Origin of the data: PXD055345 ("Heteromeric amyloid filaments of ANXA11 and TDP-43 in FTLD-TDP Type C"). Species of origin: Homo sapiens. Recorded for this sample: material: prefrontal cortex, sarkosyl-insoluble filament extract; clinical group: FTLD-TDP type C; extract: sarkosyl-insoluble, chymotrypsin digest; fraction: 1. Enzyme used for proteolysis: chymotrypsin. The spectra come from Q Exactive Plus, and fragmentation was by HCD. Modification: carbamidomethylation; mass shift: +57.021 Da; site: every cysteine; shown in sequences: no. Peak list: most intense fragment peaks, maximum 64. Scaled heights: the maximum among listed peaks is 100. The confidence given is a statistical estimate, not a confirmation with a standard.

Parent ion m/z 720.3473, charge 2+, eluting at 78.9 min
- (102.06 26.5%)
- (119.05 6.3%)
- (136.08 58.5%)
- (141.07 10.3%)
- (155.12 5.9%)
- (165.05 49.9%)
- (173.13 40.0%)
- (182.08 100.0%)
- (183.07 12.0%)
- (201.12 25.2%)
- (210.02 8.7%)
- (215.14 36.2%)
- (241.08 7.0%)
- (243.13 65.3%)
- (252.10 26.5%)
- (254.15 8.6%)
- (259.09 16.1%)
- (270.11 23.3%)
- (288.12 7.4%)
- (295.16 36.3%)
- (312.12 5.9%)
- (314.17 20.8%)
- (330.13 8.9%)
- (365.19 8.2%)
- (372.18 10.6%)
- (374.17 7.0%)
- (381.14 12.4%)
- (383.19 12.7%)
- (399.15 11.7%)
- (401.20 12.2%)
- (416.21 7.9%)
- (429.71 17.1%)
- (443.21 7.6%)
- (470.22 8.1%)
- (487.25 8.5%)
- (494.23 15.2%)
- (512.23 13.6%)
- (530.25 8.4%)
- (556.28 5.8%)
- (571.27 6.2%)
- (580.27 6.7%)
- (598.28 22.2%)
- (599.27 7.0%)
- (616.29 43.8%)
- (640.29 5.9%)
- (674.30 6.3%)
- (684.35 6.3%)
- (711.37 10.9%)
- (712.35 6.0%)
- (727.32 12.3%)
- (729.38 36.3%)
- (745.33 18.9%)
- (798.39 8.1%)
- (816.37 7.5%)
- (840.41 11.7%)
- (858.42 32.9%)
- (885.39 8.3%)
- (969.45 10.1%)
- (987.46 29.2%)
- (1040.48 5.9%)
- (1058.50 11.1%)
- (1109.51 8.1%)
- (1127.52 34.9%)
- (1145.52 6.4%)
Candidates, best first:
#1 LEASSQLEEASIY: near certain, 99%
Modifications: none; Elemental formula: C62H98N14O25; Precursor mass error: -1.9 ppm; Backbone bonds with an ion: 10 of 12; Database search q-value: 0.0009; Neutral mass: 1438.680 Da; Residues the ladder does not order: L1-E2, S5-Q6
Ions assigned: 182.08 (y(1)), 295.16 (y(2)), 243.13 (b(2)), 314.17 (b(3)), 401.20 (b(4)), 616.29 (b(6)), 729.38 (b(7)), 858.42 (b(8)), 987.46 (b(9)), 1058.50 (b(10)), 1145.52 (b(11)), 383.19 (b(4)-H2O), 470.22 (b(5)-H2O), 598.28 (b(6)-H2O), 711.37 (b(7)-H2O), 712.35 (b(7)-NH3), 840.41 (b(8)-H2O), 969.45 (b(9)-H2O), 1127.52 (b(11)-H2O), 215.14 (a(2)), 173.13 (internal-SI-CO), 201.12 (internal-SI), 241.08 (internal-EE-H2O), 259.09 (internal-EE), 270.11 (internal-EAS-H2O), 288.12 (internal-EAS), 312.12 (internal-EEA-H2O), 330.13 (internal-EEA), 372.18 (internal-LEE), 374.17 (internal-ASSQ), 416.21 (internal-SSQL), 443.21 (internal-LEEA), 102.06 (imm E), 136.08 (imm Y)